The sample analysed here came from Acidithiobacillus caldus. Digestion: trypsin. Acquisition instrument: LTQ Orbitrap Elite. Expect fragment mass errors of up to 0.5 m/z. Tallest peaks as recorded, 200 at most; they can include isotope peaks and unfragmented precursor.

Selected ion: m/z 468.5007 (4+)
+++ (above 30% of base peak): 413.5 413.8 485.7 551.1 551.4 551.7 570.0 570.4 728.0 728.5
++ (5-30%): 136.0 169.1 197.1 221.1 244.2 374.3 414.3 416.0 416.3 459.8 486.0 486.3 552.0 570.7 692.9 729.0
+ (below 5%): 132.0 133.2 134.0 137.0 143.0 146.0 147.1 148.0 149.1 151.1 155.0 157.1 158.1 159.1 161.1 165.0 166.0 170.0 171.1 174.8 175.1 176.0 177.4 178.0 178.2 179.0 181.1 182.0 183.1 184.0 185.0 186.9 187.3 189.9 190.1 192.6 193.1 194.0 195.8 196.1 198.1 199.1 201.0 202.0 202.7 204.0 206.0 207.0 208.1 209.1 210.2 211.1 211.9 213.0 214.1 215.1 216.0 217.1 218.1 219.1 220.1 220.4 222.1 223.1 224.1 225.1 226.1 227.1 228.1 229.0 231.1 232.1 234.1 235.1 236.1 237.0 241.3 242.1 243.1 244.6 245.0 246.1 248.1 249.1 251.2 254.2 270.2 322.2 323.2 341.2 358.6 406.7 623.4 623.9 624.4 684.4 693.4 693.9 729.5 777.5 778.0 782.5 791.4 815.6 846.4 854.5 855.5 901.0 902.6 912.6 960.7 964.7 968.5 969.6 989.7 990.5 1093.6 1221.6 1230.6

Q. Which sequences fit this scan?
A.
1) YGPVPEHQTLFDIARK | firm, 99%

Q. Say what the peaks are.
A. 193.1: a2, 221.1: b2, 244.2: y4 2+, 374.3: y3, 485.7: y12 3+, 486.3: a5, 551.1: y14 3+, 570.0: y15 3+, 692.9: b12 2+, 728.0: y12 2+

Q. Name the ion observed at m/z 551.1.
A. You are looking at y14 3+ at m/z 551.1, which corresponds to the last 14 residues (PVPEHQTLFDIARK), charge 3+.

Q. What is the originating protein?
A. Pilus assembly protein FimV (BAE27_00580, A0A1E7YR21), residues 170 to 185.